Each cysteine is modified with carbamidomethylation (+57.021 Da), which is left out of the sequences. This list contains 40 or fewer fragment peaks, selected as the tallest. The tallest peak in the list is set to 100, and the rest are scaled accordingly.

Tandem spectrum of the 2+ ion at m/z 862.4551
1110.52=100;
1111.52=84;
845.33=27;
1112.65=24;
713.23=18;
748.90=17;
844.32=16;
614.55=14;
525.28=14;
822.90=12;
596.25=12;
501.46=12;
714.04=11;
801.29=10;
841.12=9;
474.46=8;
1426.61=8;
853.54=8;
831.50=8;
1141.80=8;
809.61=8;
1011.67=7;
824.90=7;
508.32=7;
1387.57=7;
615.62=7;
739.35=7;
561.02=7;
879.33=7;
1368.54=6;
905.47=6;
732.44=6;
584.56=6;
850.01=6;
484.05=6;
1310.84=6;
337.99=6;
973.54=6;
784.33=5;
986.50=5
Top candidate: NIDASIPTGSIFGIYR [strong, 90%]
Modifications: none | Error: +0.9 ppm | Bond coverage: 5 of 15 | Residues the ladder does not order: N1-I2, D3-A4, P7-F12, G13-R16
Annotation:
m/z 508.32: y4
m/z 1110.52: y10
m/z 1310.84: y12
m/z 748.90: y14++
m/z 501.46: b5
m/z 614.55: b6
m/z 596.25: b6-H2O
m/z 853.54: p-H2O++
m/z 615.62: b6 iso1
m/z 1111.52: y10 iso1

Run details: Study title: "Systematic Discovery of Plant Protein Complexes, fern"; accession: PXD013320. The sample was taken from Ceratopteris richardii. Peptides were produced with trypsin as the protease. Spectrometer: Orbitrap Fusion. Fragment tolerance: 0.5 m/z.